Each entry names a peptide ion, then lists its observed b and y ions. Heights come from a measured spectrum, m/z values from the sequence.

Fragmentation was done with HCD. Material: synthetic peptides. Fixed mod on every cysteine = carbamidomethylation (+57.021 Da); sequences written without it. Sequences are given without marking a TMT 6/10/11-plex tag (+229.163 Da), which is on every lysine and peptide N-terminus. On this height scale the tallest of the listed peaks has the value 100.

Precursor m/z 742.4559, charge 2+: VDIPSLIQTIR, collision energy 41
175.119|27 "y1"
288.203|6 "y2"
329.239|14 "b1"
389.251|4 "y3"
444.266|100 "b2"
517.309|4 "y4"
557.350|27 "b3"
630.393|3 "y5"
654.402|2 "b4"
741.434|21 "b5"
743.477|2 "y6"
830.509|4 "y7"
854.518|24 "b6"
927.562|34 "y8"
967.603|8 "b7"
1040.646|40 "y9"
1095.661|2 "b8"
1155.673|13 "y10"

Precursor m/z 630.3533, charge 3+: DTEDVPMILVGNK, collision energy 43
345.197|8 "b1"
376.276|17 "y1"
446.245|5 "b2"
490.319|17 "y2"
547.340|76 "y3"
575.287|8 "b3"
646.409|30 "y4"
690.314|100 "b4"
759.493|9 "y5"
789.383|87 "b5"
886.436|21 "b6"
1017.476|35 "b7"
1130.560|4 "b8"

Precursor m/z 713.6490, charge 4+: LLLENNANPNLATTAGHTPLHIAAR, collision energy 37
175.119|40 "y1"
246.156|4 "y2"
284.172|7 "y5(2+)"
317.193|17 "y3"
343.254|31 "b1"
389.240|6 "y7(2+)"
430.277|15 "y4"
456.338|68 "b2"
536.804|6 "y10(2+)"
567.336|19 "y5"
569.422|88 "b3"
622.847|10 "y12(2+)"
673.370|19 "y13(2+)"
698.465|68 "b4"
708.889|28 "y14(2+)"
765.431|20 "y15(2+)"
777.473|100 "y7"
812.508|59 "b5"
822.452|14 "y16(2+)"
870.979|35 "y17(2+)"
878.521|37 "y8"
926.551|32 "b6"
997.588|27 "b7"
1015.580|21 "y9"
1072.601|41 "y10"
1111.631|24 "b8"
1143.638|24 "y11"
1244.686|21 "y12"
1345.734|17 "y13"
1416.771|11 "y14"

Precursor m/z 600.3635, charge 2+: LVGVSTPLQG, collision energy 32
204.098|30 "y2"
317.182|3 "y3"
343.254|8 "b1"
414.235|21 "y4"
442.323|9 "b2"
499.344|18 "b3"
515.282|2 "y5"
598.413|36 "b4"
685.445|37 "b5"
786.492|100 "b6"
883.545|1 "b7"
996.629|45 "b8"

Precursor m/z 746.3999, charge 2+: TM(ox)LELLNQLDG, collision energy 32
191.066|4 "y2"
304.150|4 "y3"
331.218|1 "b1"
432.209|2 "y4"
478.253|5 "b2"
546.252|1 "y5"
591.337|10 "b3"
720.380|58 "b4"
833.464|100 "b5"
946.548|63 "b6"
1060.591|25 "b7"
1188.650|14 "b8"

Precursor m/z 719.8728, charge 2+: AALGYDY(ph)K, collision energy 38
301.207|74 "b1"
372.244|100 "b2"
376.276|76 "y1"
485.328|63 "b3"
542.350|37 "b4"
619.305|71 "y2"
705.413|16 "b5"
734.332|25 "y3"
820.440|60 "b6"
897.396|16 "y4"
954.417|61 "y5"
1063.470|11 "b7"
1067.501|28 "y6"
1138.538|24 "y7"

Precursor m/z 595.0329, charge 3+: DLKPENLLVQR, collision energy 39
175.119|100 "y1"
303.178|12 "y2"
345.197|40 "b1"
402.246|7 "y3"
408.273|60 "b3(2+)"
458.281|15 "b2"
515.330|15 "y4"
521.321|24 "b5(2+)"
578.342|87 "b6(2+)"
628.414|7 "y5"
634.884|98 "b7(2+)"
663.409|20 "y9(2+)"
691.426|75 "b8(2+)"
719.951|53 "y10(2+)"
740.961|21 "b9(2+)"
742.457|21 "y6"
804.990|18 "b10(2+)"
968.552|66 "y8"